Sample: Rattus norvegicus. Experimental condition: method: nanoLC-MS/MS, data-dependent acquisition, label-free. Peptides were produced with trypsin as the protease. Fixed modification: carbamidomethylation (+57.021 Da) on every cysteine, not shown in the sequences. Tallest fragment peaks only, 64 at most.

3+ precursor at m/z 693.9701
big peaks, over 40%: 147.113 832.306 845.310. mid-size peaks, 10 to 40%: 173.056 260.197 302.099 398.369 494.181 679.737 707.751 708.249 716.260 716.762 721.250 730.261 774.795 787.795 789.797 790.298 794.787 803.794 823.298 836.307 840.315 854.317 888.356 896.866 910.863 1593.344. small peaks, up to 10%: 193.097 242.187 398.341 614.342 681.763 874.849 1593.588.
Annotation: 147.113 = y1 +K; 260.197 = y2 +L; 173.056 = b2 +DG; 302.099 = b3 +E; 679.737 = b12++; 730.261 = b13++ +T; 803.794 = b14++ +F; 854.317 = b15++ +T; 910.863 = b16++ +I; 242.187 = y2-H2O; 721.250 = b13-H2O++; 794.787 = b14-H2O++; 845.310 = b15-H2O++
Best candidate: DGEYFVEHDGGNTFTILK + a calcium ion in place of two protons (+37.947 Da) (site open)
Reliability: 0.40
Other contenders: nothing close
Observed mass: 2078.888 Da